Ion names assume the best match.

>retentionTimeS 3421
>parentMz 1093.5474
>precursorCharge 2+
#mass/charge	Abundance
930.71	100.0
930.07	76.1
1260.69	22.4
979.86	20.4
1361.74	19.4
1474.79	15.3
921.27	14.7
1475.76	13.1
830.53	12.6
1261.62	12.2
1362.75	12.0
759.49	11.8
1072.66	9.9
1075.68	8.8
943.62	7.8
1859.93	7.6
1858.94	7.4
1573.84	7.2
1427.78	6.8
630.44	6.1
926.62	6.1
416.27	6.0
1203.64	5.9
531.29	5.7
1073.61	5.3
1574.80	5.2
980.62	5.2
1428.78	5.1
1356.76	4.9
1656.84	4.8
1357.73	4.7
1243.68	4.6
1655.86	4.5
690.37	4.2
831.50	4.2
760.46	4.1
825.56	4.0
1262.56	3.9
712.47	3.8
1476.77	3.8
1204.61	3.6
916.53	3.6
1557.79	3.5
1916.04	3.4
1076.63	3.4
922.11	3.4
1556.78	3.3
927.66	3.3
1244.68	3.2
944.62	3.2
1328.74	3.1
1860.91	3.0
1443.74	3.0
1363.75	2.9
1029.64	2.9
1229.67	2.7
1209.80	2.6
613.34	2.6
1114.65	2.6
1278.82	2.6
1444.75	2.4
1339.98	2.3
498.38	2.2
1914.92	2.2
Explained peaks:
416.27	y4
531.29	y5
630.44	y6
712.47	b7
759.49	y7
760.46	y7 M+1
825.56	b8
830.53	y8
831.50	y8 M+1
921.27	y18-H2O++
926.62	b9
927.66	b9 M+1
930.07	y18++
943.62	y9
944.62	y9 M+1
979.86	y19++
1072.66	y10
1073.61	y10 M+1
1114.65	b11
1203.64	y11
1204.61	y11 M+1
1260.69	y12
1261.62	y12 M+1
1328.74	a13
1356.76	b13
1357.73	b13 M+1
1361.74	y13
1362.75	y13 M+1
1427.78	b14
1428.78	b14 M+1
1474.79	y14
1475.76	y14 M+1
1573.84	y15
1574.80	y15 M+1
1655.86	b16
1656.84	b16 M+1
1858.94	y18
1859.93	y18 M+1
1914.92	b19
Putative IDs:
1) EVVPGMVLTGMELAEVDGSPR | high
Formula: C93H156N24O32S2
Monoisotopic mass: 2185.0759 Da
Precursor error: +2.0 ppm
Explained intensity: 67%
Source protein: Thiamine thiazole synthase, chloroplastic (THI1, A8J9T5)
Taxon: Chlamydomonas reinhardtii
Order taken from the database: E1-V2, P4-M6, G18-S19, P20-R21

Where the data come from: The analysed material came from Chlamydomonas reinhardtii. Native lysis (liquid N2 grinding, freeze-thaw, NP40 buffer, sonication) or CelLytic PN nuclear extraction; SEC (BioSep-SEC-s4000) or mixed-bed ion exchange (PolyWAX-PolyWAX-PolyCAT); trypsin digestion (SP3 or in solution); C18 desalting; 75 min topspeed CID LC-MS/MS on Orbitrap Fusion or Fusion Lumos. Sample conditions: run type: fraction series; material: whole cells; fraction: 50. The proteins were cleaved with trypsin. The fragments were produced by CID. Fragment m/z values are accurate only to about 0.5.